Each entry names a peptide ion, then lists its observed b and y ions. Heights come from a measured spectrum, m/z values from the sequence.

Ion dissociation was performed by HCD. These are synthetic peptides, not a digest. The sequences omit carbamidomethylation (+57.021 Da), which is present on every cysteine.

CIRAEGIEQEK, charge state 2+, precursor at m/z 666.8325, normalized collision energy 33
147.1128  59 <y1>; 276.1554  25 <y2>; 404.2140  12 <y3>
430.2231  9 <b3>; 465.2291  16 <b8^2>; 529.2584  25 <b9^2>
533.2566  16 <y4>; 593.7797  6 <b10^2>; 630.3028  25 <b5>
687.3243  28 <b6>; 703.3621  12 <y6>; 800.4083  66 <b7>
929.4509  100 <b8>; 1057.5095  53 <b9>; 1186.5521  41 <b10>

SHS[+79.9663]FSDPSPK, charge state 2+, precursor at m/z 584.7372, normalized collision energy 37
147.1128  12 <y1>; 225.0982  82 <b2>; 244.1656  100 <y2>
331.1976  15 <y3>; 392.0966  5 <b3>; 428.2504  70 <y4>
541.2211  2 <y9^2>; 543.2773  1 <y5>; 630.3093  3 <y6>
741.2239  18 <b6>; 777.3777  6 <y7>; 944.3761  3 <y8>

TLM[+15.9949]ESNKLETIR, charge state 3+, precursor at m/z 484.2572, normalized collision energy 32
175.1190  17 <y1>; 215.1390  26 <b2>; 288.2030  5 <y2>
316.1923  1 <y5^2>; 362.1744  3 <b3>; 380.2398  6 <y6^2>
389.2507  29 <y3>; 437.2613  6 <y7^2>; 480.7773  22 <y8^2>
518.2933  56 <y4>; 545.2986  25 <y9^2>; 618.8163  100 <y10^2>
631.3774  51 <y5>; 675.3583  10 <y11^2>; 759.4723  10 <y6>
873.5153  8 <y7>; 960.5472  15 <y8>; 1089.5898  5 <y9>

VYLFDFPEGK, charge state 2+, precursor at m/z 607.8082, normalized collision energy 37
147.1128  2 <y1>; 204.1343  29 <y2>; 263.1390  46 <b2>
333.1768  7 <y3>; 430.2296  100 <y4>; 577.2980  33 <y5>
692.3250  15 <y6>; 839.3934  20 <y7>; 952.4775  13 <y8>
1115.5408  2 <y9>

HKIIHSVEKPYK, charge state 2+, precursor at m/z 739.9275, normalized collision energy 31
266.1612  82 <b2>; 379.2452  61 <b3>; 407.2289  100 <y3>
492.3293  32 <b4>; 535.3239  29 <y4>; 607.3506  18 <y10^2>
629.3882  21 <b5>; 664.3665  11 <y5>; 666.8748  29 <b11^2>
671.3981  43 <y11^2>; 763.4349  14 <y6>; 815.4886  18 <b7>
850.4669  25 <y7>; 944.5312  32 <b8>; 987.5258  57 <y8>
1072.6262  46 <b9>; 1100.6099  54 <y9>; 1213.6940  93 <y10>

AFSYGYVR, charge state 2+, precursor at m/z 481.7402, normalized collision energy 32
175.1190  15 <y1>; 219.1128  16 <b2>; 274.1874  2 <y2>
306.1448  3 <b3>; 329.1714  1 <y5^2>; 437.2507  3 <y3>
494.2722  34 <y4>; 657.3355  28 <y5>; 744.3675  100 <y6>
891.4359  4 <y7>

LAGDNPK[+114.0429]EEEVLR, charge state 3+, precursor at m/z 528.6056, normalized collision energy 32
175.1190  9 <y1>; 185.1284  13 <b2>; 288.2030  8 <y2>
357.1768  2 <b4>; 387.2714  10 <y3>; 471.2198  4 <b5>
508.7722  2 <y7^2>; 516.3140  13 <y4>; 557.2986  100 <y8^2>
568.2725  1 <b6>; 614.3200  11 <y9^2>; 645.3566  25 <y5>
671.8335  3 <y10^2>; 700.3442  6 <y11^2>; 735.8628  11 <y12^2>
774.3992  47 <y6>; 939.4531  2 <b8>; 1016.5371  9 <y7>
1113.5898  19 <y8>

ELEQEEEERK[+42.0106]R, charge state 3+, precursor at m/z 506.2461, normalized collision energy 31
175.1190  4 <y1>; 243.1339  5 <b2>; 251.1664  4 <y3^2>
315.6877  10 <y4^2>; 345.2245  2 <y2>; 380.2090  13 <y5^2>
444.7303  28 <y6^2>; 501.3256  2 <y3>; 509.2516  61 <y7^2>
573.2809  67 <y8^2>; 630.3682  2 <y4>; 637.8022  100 <y9^2>
694.3442  9 <y10^2>

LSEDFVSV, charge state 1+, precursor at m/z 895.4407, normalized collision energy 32
201.1234  40 <b2>; 205.1183  23 <y2>; 304.1867  7 <y3>
330.1660  7 <b3>; 445.1929  100 <b4>; 592.2613  48 <b5>
691.3297  10 <b6>; 778.3618  7 <b7>